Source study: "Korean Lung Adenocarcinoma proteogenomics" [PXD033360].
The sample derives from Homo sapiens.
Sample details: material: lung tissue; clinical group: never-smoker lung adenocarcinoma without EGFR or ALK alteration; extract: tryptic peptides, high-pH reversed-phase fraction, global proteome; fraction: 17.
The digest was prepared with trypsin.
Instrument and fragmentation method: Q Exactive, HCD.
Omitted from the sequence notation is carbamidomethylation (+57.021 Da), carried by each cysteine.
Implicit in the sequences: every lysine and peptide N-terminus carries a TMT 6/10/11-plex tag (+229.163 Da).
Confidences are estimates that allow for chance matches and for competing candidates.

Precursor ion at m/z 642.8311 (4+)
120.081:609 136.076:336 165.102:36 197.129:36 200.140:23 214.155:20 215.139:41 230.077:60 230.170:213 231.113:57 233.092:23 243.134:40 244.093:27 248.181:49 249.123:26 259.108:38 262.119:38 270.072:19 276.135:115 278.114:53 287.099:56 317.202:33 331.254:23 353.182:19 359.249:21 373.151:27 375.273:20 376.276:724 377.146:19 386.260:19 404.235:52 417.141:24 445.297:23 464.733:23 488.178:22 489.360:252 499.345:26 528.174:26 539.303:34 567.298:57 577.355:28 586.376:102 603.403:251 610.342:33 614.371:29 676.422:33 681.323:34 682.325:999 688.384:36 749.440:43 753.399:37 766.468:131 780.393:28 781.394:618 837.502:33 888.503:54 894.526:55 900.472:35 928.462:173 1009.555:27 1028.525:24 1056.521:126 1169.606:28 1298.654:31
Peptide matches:
1) SSYDVFQLEFNDGAYNIK (almost certain)
Modified residues: only the fixed ones | Formula: C112[13C]8H176N24[15N]2O36 | Calculated monoisotopic mass: 2567.2950 Da | Mass error: +0.1 ppm | Explained intensity: 87% | Cleavages seen: 16 of 17 | Taxon: Homo sapiens | Precursor neutral mass: 2567.295 Da | Order not fixed by the main ion series: F10-N11
Fragment matches: 120.081 = immonium F, 136.076 = immonium Y, 215.139 = int. LE-CO, 230.077 = int. ND, 230.170 = cleaved tag, 243.134 = int. LE, 244.093 = int. DGA, 262.119 = int. FN, 276.135 = int. FQ, 278.114 = int. YN, 287.099 = int. NDG, 317.202 = b1+, 359.249 = y1-NH3+, 376.276 = y1+, 377.146 = int. FND, 404.235 = b2+, 489.360 = y2+, 539.303 = a3+, 567.298 = b3+, 586.376 = y3-NH3+, 603.403 = y3+, 682.325 = b4+, 749.440 = y4-NH3+, 753.399 = a5+, 766.468 = y4+, 781.394 = b5+, 837.502 = y5+, 894.526 = y6+, 900.472 = a6+, 928.462 = b6+, 1009.555 = y7+, 1028.525 = a7+, 1056.521 = b7+, 1169.606 = b8+, 1298.654 = b9+